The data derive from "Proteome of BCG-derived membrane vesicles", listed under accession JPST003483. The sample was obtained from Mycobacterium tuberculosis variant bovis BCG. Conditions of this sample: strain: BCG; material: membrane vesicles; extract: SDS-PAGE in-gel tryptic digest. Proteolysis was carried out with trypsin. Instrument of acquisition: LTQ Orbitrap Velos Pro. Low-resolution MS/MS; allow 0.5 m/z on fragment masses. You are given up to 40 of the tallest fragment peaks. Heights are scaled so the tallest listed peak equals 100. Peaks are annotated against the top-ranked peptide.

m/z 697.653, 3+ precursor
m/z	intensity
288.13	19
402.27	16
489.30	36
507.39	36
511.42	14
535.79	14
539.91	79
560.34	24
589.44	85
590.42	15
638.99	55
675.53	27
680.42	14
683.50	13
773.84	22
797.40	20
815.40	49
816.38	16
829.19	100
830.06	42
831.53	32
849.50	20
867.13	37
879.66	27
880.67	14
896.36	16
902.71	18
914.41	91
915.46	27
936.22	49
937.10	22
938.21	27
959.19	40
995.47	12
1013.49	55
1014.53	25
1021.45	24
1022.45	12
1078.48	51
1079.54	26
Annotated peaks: 402.27 y3 | 489.30 y4 | 560.34 y5 | 849.50 y7 | 1021.45 y9 | 511.42 y9²⁺ | 1078.48 y10 | 539.91 y10²⁺ | 589.44 y11²⁺ | 638.99 y12²⁺ | 773.84 y16²⁺ | 831.53 y17²⁺ | 867.13 y18²⁺ | 938.21 y20²⁺ | 815.40 b10 | 914.41 b11 | 1013.49 b12 | 507.39 b12²⁺ | 535.79 b13²⁺ | 959.19 b21²⁺ | 797.40 b10-H2O | 288.13 b3 or y2 | 902.71 y19²⁺ or b20²⁺ | 995.47 y21²⁺ or b12-H2O | 816.38 b10 M+1 | 915.46 b11 M+1 | 1014.53 b12 M+1 | 1022.45 y9 M+1 | 1079.54 y10 M+1
Sequences that fit:
1. TDAAADGGGVVVGGDC[+71.0371]DASNLR | 90%
Modifications: propionamide on C16
Calculated monoisotopic mass: 2089.9335 Da
Matched intensity: 74%
Neutral mass: 2089.937 Da